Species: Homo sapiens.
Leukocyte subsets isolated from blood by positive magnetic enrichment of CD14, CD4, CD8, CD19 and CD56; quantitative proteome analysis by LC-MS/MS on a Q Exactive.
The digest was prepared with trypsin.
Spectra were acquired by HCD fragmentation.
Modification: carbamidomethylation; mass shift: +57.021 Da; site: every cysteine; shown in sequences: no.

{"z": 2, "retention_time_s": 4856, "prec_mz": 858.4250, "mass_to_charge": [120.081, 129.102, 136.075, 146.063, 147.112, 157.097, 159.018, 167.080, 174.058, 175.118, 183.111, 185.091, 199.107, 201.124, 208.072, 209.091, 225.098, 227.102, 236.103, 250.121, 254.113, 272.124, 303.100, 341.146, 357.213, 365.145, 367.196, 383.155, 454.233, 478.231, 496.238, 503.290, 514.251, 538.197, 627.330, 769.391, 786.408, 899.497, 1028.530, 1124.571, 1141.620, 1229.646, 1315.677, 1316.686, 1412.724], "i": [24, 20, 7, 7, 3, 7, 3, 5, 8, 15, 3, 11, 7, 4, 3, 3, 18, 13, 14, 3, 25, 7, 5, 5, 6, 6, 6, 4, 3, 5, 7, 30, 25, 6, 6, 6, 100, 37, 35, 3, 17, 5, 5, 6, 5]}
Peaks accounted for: 175.118 y1+ | 503.290 y4+ | 786.408 y7+ | 899.497 y8+ | 1028.530 y9+ | 1141.620 y10+ | 1315.677 y12+ | 1412.724 y13+ | 769.391 y7-NH3+ | 157.097 internal-PS-CO | 167.080 internal-PS-H2O | 183.111 internal-SL-H2O | 185.091 internal-PS | 199.107 internal-EP-CO | 201.124 internal-SL | 209.091 internal-EP-H2O | 227.102 internal-EP | 254.113 internal-PSS-H2O | 272.124 internal-PSS | 514.251 internal-PSSLE | 627.330 internal-PSSLEL | 1316.686 y12+ iso1
Candidate: (+43.01)-MEPSSLELPADTVQR
Chance of being right: 0.90
PTMs: carbamylation on the N-terminus
Mass error: +9.2 ppm
Backbone bonds with an ion: 8 of 14
Protein match: Kynureninase (KYNU, Q16719)
Taxon: Homo sapiens
Neutral mass: 1714.835 Da
Order taken from the database: M1-E2, P9-D11, T12-Q14